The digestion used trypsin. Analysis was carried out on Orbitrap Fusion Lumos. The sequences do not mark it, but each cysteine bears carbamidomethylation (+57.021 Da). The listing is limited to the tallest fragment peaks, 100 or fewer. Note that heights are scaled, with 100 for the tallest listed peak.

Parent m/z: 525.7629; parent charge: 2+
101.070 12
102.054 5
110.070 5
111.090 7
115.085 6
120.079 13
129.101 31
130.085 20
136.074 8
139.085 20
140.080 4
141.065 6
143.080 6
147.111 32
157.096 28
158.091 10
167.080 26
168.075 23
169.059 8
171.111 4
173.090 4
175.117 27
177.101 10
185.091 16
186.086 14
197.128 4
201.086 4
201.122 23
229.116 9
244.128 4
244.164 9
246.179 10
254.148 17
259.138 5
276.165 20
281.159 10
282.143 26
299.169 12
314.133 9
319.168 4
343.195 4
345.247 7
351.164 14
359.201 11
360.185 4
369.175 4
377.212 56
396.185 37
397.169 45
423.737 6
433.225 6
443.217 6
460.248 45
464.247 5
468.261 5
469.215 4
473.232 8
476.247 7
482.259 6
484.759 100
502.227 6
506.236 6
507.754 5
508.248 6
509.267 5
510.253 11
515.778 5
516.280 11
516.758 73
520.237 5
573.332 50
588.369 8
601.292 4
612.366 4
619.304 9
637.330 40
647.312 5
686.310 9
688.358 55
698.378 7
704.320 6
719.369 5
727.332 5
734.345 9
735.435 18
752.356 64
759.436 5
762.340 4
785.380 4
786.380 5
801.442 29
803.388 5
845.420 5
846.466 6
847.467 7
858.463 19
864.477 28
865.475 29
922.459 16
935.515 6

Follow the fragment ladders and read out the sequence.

A precursor at m/z 525.7629 with charge 2+ means a neutral mass of 1049.511 Da.

The y-ion series, read from the C-terminus, with a start of 19.018 (water plus a proton):
y1 175.117: +156.099 = R
y2 276.165: +101.048 = T
y3 377.212: +101.047 = T
y5 637.330: +260.118 = a gap (could be L/I + M(+15.99), or P + Y, in either order)
y6 752.356: +115.026 = D
y8 922.459: +170.103 = a gap (could be A + V, or G + L/I, in either order)
From the last y ion up to MH+: 128.06 = Q

Stepping through the b ions from the N-terminus, beginning from a proton (1.007):
b2 186.086: +185.079 = a gap (could be A + N, or G + Q, in either order)
b3 299.169: +113.083 = L/I

From b 186.086, y 922.459 and the neutral mass: 57.02 = G

These singly charged ions give only part of the sequence: QGLD[260.118 Da]TTR. L = Leu or Ile.

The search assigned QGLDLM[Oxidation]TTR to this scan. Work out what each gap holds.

260.118 = LM[Oxidation] (calculated 260.119)
The whole peptide comes to 1049.518 Da, against 1049.511 measured.

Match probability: 0.99
Assignments: 516.758 = prec-H2O 2+ | 752.356 = y6 | 377.212 = y3 | 688.358 = y6-CH4SO | 573.332 = y5-CH4SO | 460.248 = y4-CH4SO | 397.169 = b4-NH3 | 637.330 = y5 | 396.185 = b4-H2O | 801.442 = y7-CH4SO | 175.117 = y1 | 282.143 = b3-NH3 | 168.075 = b2-H2O | 276.165 = y2 | 858.463 = y8-CH4SO | 922.459 = y8 | 186.086 = b2 | 299.169 = b3 | 101.070 = a1 | 510.253 = b5-NH3 | 359.201 = y3-H2O | 281.159 = b3-H2O | 158.091 = a2 | 734.345 = y6-H2O | 169.059 = b2-NH3 | 506.236 = y4-H2O | 433.225 = y7 2+ | 509.267 = b5-H2O | 259.138 = y2-NH3 | 319.168 = y5 2+ | 360.185 = y3-NH3